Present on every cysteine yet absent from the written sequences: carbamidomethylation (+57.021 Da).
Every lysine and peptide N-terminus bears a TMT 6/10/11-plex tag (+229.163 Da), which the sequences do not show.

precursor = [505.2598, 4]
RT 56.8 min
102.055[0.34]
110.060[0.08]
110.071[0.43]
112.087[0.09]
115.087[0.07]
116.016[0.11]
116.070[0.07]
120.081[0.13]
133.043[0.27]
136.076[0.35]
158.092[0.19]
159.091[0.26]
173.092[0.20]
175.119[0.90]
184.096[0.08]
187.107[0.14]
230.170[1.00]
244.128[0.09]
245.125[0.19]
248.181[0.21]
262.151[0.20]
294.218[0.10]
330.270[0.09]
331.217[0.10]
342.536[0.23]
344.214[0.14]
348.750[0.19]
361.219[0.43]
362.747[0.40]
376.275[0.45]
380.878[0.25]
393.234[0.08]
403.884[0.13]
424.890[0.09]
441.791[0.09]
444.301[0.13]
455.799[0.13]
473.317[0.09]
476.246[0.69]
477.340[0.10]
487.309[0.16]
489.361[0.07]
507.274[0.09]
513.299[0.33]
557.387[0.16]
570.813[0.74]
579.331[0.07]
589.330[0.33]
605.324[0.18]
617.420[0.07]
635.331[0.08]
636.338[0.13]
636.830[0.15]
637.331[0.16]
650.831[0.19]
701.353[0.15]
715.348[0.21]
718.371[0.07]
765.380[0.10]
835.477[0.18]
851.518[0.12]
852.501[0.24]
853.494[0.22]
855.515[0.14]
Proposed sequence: KHWDDCELN(deam)VSR (confidence 0.99)
Theoretical neutral mass: 2017.0093 Da | Precursor error: +0.4 ppm | Share of listed intensity explained: 58% | Cleavages seen: 10 of 11 | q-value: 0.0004 | Observed mass: 2017.010 Da
Identified fragments: 175.119 is y1 | 262.151 is y2 | 361.219 is y3 | 476.246 is y4 | 589.330 is y5 | 718.371 is y6 | 294.218 is b1(2+) | 362.747 is b2(2+) | 513.299 is b4(2+) | 342.536 is b4(3+) | 570.813 is b5(2+) | 380.878 is b5(3+) | 650.831 is b6(2+) | 715.348 is b7(2+) | 158.092 is y1-NH3 | 245.125 is y2-NH3 | 187.107 is VS internal | 102.055 is imm E | 110.071 is imm H | 112.087 is imm R-NH3 | 133.043 is imm C(cam) | 159.091 is imm W | 230.170 is tag ion

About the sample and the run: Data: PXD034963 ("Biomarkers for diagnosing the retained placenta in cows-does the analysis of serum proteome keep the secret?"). Sample from Bos taurus. Sample conditions: material: serum; time: 12-24 h after calving; mixed groups: retained placenta and physiologic puerperium samples plus pooled internal standard. Protein cleavage by trypsin. MS instrument: Q Exactive.